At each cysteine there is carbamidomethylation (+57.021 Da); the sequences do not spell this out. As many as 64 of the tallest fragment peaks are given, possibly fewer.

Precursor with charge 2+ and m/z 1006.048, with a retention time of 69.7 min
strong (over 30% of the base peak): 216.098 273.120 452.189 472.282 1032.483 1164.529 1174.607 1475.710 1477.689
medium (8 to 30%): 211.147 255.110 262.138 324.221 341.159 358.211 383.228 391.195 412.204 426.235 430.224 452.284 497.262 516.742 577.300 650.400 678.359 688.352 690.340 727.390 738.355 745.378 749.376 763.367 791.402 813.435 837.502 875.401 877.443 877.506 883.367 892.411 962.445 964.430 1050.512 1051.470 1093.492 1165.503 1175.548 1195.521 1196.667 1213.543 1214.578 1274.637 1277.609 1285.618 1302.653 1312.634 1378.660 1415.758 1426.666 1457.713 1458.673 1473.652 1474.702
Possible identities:
  NTGIPLLQPTVQATFPADK: 99%
Calculated monoisotopic mass: 2010.0786 Da; Matched intensity: 31%; Cleavages seen: 12 of 18; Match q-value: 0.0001; Measured neutral mass: 2010.081 Da
Peaks accounted for:
b2	216.10
b3-H2O	255.11
y2	262.14
b3	273.12
int. QPTV	426.24
y4	430.22
int. PLLQ	452.28
y5	577.30
y6	678.36
y7	749.38
y15 2+	813.44
y8	877.44
y11	1174.61
y12-NH3	1285.62
y12	1302.65
y13	1415.76

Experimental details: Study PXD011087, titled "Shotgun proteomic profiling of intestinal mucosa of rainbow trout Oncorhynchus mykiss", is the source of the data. This sample is of Oncorhynchus mykiss origin. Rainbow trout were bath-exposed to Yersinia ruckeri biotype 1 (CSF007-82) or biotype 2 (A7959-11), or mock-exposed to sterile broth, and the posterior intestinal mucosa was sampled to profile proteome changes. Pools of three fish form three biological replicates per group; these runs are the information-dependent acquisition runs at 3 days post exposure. Protein digestion was performed with trypsin. MS/MS acquired on TripleTOF 5600.